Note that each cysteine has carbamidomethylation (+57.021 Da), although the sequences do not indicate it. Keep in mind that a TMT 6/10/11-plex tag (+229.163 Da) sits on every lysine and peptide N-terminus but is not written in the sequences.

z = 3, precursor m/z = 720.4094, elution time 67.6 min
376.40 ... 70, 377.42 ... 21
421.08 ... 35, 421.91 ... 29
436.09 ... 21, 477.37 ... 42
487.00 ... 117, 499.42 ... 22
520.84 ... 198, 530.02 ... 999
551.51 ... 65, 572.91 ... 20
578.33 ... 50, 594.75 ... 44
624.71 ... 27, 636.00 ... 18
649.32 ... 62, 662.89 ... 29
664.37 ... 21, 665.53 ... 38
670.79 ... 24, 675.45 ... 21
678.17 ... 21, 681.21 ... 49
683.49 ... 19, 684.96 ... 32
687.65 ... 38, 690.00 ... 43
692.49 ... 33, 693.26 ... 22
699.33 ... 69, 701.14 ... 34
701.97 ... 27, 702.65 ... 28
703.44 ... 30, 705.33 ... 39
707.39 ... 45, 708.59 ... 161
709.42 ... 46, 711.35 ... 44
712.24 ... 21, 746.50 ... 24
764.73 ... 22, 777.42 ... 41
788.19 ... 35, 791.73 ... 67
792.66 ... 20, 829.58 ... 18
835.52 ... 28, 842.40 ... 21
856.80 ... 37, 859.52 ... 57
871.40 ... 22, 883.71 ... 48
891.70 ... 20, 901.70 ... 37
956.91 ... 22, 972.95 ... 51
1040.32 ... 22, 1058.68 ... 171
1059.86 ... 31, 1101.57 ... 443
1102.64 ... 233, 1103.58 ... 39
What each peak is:
mz,ion
376.40,y1
477.37,y2
578.33,y3
649.32,y4
777.42,y5
1058.68,y8
530.02,y8++
499.42,b3
746.50,b5
859.52,b6
487.00,b7++
1101.57,b8
520.84,y8-H2O++
377.42,y1 13C
1059.86,y8 13C
1102.64,b8 13C
Best candidate: IGVCSLLEPPSQATTK
P(correct): 0.99
Mass error: -0.4 ppm
Explained intensity: 60%
Bonds covered: 10 of 15
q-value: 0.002

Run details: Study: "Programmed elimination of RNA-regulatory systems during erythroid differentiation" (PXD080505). Species in the dataset: Homo sapiens and Mus musculus. Sample details: material: sorted blood reticulocytes; method: TMT multiplexed, SPS-MS3 with FAIMS; fraction: BPRP fraction 02. Protease: trypsin. Ions fragmented via CID. Fragment m/z values are accurate only to about 0.5.